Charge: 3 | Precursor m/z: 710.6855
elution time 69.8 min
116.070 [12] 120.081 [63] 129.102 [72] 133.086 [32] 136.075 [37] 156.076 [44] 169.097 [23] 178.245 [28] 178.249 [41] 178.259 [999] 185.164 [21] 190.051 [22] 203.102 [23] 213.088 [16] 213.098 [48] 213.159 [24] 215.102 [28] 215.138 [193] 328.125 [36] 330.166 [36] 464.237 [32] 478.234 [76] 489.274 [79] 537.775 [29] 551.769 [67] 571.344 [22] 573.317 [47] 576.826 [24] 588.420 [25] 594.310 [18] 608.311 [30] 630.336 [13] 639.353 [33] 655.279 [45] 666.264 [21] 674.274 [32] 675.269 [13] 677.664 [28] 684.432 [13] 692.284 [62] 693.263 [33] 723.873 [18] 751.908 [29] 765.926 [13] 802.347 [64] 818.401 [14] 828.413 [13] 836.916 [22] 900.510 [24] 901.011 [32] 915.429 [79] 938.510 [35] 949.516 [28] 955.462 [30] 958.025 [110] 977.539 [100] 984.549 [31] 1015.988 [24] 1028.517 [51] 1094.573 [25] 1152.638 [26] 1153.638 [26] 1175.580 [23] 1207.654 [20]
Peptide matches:
1. VDDKVNFHFILFNNVDGH	99%
Mods: none
Molecular formula: C98H140N26O28
Calculated mass: 2129.0330 Da
Share of listed intensity explained: 23%
Protein match: Ubiquitin carboxyl-terminal hydrolase isozyme L1 (UCHL1, P09936)
Neutral mass: 2129.035 Da
Order not shown by the fragments: D3-K4, V5-F7, N13-V15
Assigned peaks:
mz,ion
156.076,y1
213.098,y2
328.125,y3
655.279,y6
802.347,y7
915.429,y8
1028.517,y9
1175.580,y10
836.916,y14^2+
1015.988,y17^2+
677.664,y17^3+
215.102,b2
818.401,b7
955.462,b8
478.234,b8^2+
551.769,b9^2+
608.311,b10^2+
120.081,immonium F
Looks chimeric with: IRYTKLSDPANWLKIDPV/3 at m/z 710.40, with y2 215.138, y3 330.166, y5 571.344, y6 684.432, b8 977.539, y8 984.549, y10 1152.638

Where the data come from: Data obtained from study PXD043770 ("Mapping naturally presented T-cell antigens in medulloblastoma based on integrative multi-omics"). Source species: Homo sapiens. Sample details: material: brain tumor tissue; clinical group: medulloblastoma; extract: HLA class II immunoprecipitation (Tü39 and L243). Sample preparation did not include digestion with a protease. Spectra were acquired by HCD fragmentation; the instrument was Orbitrap Fusion Lumos.